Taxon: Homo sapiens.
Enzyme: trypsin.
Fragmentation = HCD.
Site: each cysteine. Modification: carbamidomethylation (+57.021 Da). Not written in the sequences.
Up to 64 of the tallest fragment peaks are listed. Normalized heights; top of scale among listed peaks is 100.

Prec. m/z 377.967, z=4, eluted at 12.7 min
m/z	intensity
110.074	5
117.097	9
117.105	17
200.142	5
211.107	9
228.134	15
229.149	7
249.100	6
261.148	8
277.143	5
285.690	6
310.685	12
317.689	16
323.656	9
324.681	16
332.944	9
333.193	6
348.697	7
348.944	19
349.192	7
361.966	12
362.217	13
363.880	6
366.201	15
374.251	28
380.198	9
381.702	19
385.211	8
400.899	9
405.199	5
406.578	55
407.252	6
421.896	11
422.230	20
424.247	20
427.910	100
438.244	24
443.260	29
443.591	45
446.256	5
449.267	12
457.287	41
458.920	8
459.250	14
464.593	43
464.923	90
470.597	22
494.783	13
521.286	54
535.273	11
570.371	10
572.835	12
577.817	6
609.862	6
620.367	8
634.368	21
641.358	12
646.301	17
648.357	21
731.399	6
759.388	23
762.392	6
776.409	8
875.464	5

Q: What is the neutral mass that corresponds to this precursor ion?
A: Neutral mass = 4 × (m/z − 1.00728) = 1507.839 Da.

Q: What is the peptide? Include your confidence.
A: VQHRPSGLIM[Oxidation]ARK (high, 99%)

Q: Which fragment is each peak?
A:
immonium H 110.074
a2 200.142
b2-NH3 211.107
b2 228.134
b4(2+) 261.148
y5-CH4SO(2+) 285.690
y5(2+) 317.689
prec-CH4SO(4+) 361.966
prec-CH4SO(4+) iso1 362.217
y3 374.251
b7(2+) 381.702
y11(3+) 427.910
b8(2+) 438.244
y8(2+) 446.256
y4-CH4SO 457.287
y12(3+) 470.597
b9(2+) 494.783
b4 521.286
y5-CH4SO 570.371
y10(2+) 572.835
y5 634.368
y11(2+) 641.358
b7 762.392

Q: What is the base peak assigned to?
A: The peak at m/z 427.910 comes from y11(3+), that is, the last 11 residues (HRPSGLIMARK), charge 3+.

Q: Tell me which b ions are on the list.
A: b2, b4, b7, b8 and b9.

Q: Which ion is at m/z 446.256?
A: At m/z 446.256 the ion is y8(2+), which denotes the last 8 residues (SGLIMARK), charge 2+.